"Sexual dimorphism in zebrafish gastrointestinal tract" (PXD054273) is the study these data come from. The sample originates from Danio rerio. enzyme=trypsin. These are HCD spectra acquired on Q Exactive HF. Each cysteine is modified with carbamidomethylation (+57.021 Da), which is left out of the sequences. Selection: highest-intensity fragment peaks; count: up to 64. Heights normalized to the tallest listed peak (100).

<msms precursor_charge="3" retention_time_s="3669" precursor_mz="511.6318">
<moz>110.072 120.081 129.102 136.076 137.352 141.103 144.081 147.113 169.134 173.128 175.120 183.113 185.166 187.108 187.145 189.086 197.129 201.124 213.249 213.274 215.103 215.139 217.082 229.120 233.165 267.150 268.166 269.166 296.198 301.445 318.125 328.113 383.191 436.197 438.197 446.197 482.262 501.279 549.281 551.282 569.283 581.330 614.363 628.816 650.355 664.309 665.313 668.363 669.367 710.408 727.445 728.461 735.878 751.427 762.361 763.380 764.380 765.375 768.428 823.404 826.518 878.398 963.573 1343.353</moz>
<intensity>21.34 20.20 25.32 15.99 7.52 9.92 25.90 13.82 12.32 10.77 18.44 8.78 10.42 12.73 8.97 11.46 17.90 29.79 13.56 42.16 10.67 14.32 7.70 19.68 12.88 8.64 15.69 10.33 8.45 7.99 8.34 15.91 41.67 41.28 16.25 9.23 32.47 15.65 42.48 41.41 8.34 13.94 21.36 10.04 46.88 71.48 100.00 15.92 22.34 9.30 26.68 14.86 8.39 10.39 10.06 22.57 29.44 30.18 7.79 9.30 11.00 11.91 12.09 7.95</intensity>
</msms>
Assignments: y1 = 175.120 | y5 = 501.279 | y6 = 614.363 | y7 = 727.445 | y8 = 826.518 | y9 = 963.573 | y13++ = 710.408 | b2 = 229.120 | a2 = 201.124 | imm(H) = 110.072
ID: LDEIVHVIIATPGR
Match probability: 90%
Alternatives: none
Modifications: none; Chemical formula: C69H117N19O20; Error: +0.9 ppm; Share of listed intensity explained: 15%; Backbone bonds with an ion: 8 of 13; From protein: RNA helicase (ddx61, E7F1G8); Protein positions: 204-217; Protein's organism: Danio rerio; Neutral mass: 1531.874 Da; Order taken from the database: E3-V5, A10-G13